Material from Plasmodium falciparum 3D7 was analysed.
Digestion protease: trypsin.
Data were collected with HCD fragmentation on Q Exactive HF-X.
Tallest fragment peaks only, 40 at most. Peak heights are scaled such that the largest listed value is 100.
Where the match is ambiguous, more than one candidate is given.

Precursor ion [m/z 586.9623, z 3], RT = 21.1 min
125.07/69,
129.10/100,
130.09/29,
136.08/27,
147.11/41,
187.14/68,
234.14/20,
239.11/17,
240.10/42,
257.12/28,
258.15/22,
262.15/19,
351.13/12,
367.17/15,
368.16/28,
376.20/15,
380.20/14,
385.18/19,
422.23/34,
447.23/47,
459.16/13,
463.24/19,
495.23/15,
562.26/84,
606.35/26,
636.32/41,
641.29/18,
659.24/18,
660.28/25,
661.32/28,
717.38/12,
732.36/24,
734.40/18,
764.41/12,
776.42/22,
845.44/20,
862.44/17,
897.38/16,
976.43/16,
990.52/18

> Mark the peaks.
147.11 y1 +K; 234.14 y2 +S; 422.23 y4 +ST; 606.35 y6 +AL; 734.40 y7 +Q; 990.52 y9 +QQ; 257.12 b2 +QQ; 385.18 b3 +Q; 129.10 y1-H2O; 130.09 y1-NH3; 717.38 y7-NH3; 845.44 y8-NH3; 239.11 b2-H2O; 240.10 b2-NH3; 367.17 b3-H2O; 368.16 b3-NH3; 495.23 b4-H2O

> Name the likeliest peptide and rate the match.
1. QQQQQQQQQALSTSK [high, 99%]